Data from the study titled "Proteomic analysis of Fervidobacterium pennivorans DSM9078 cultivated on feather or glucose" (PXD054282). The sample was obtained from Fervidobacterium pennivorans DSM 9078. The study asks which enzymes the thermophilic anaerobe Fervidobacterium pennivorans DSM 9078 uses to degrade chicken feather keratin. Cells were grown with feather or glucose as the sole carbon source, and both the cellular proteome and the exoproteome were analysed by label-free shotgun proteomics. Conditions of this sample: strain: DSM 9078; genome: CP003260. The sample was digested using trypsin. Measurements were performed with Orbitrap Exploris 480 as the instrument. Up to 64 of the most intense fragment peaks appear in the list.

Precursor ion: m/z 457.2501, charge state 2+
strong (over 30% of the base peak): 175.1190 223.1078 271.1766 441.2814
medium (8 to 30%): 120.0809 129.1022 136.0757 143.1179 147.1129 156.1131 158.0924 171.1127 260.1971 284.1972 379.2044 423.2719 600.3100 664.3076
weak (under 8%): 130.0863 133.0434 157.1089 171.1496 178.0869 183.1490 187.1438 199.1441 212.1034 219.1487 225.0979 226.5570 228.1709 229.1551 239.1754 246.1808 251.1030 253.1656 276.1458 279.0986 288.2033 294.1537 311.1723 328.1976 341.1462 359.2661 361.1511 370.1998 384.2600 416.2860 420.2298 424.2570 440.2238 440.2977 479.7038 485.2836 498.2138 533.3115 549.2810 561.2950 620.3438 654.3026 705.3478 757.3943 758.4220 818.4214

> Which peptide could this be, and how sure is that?
1) GVHSIC[+57.0215]IK (prob. 99%)

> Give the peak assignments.
147.1129 = y1 | 260.1971 = y2 | 420.2298 = y3 | 533.3115 = y4 | 620.3438 = y5 | 379.2044 = y6(2+) | 294.1537 = b3 | 654.3026 = b6 | 130.0863 = y1-NH3 | 370.1998 = y6-H2O(2+) | 276.1458 = b3-H2O | 129.1022 = a2 | 133.0434 = imm. C(cam)

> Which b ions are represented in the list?
b3 and b6.

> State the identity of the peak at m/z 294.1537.
m/z 294.1537 represents b3, namely the first 3 residues (GVH), charge 1+.

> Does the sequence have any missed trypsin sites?
None present.